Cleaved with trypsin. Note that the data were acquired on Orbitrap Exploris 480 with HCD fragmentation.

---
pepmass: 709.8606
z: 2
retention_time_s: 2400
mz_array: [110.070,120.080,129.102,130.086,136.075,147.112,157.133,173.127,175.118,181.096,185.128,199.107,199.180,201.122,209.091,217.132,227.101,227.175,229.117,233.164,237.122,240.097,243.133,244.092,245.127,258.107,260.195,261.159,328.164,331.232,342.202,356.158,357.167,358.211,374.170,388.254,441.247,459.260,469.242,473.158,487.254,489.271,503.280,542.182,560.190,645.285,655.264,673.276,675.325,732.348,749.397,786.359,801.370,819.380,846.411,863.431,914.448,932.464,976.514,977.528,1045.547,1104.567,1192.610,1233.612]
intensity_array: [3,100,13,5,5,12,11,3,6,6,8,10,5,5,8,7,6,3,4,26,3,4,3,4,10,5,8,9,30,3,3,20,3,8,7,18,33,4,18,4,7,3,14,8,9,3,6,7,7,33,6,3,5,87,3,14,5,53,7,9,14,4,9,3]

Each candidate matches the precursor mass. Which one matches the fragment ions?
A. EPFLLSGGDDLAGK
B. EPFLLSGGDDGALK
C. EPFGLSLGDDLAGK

Best fit: B

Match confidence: 0.99
Assigned peaks: 120.080 = immonium F; 819.380 = y_9+; 932.464 = y_10+; 732.348 = y_8+; 233.164 = internal FL-CO; 356.158 = b_3-H2O+; 388.254 = y_4+; 469.242 = b_4-H2O+; 503.280 = y_5+; 1045.547 = y_11+; 129.102 = y_1-H2O+; 147.112 = y_1+; 157.133 = internal AL-CO; 245.127 = internal PF; 199.107 = a_2+; 1192.610 = y_12+; 261.159 = internal FL; 185.128 = internal AL; 260.195 = y_2+; 209.091 = b_2-H2O+; 358.211 = internal PFL; 675.325 = y_7+; 374.170 = b_3+; 487.254 = b_4+; 217.132 = internal PF-CO; 227.101 = b_2+; 201.122 = internal LS; 801.370 = y_9-H2O+; 199.180 = internal LL-CO; 130.086 = y_1-NH3+; 914.448 = y_10-H2O+; 244.092 = internal DGA; 459.260 = a_4+; 173.127 = internal LS-CO; 227.175 = internal LL; 331.232 = y_3+